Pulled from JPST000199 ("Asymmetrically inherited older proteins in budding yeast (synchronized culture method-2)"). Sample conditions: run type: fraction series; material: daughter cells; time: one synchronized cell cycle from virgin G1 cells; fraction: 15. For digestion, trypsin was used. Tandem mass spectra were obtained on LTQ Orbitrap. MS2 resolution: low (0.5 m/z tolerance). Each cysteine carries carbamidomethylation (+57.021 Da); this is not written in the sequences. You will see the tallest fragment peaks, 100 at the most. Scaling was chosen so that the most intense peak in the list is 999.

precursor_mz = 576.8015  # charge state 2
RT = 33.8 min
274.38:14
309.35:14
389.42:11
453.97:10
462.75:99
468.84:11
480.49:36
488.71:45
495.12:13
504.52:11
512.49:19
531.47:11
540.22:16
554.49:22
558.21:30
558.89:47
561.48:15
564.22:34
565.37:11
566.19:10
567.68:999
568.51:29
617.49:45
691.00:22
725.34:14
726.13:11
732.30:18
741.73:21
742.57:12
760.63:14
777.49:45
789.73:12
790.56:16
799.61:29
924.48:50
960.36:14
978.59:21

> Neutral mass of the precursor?
1151.588 Da, found by subtracting 1.00728 from the m/z and multiplying the difference by 2.

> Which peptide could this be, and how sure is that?
EVFCHSLVR(+6) (confidence 0.99)

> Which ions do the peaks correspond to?
y7++ (462.75) | y4 (480.49) | p-H2O++ (567.68) | y5 (617.49) | y6 (777.49) | y7 (924.48)

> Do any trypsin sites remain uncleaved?
No, none.

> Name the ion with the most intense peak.
The ion observed at m/z 567.68 is p-H2O++. It represents the whole peptide after loss of water.

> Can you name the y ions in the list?
y4, y5, y6 and y7.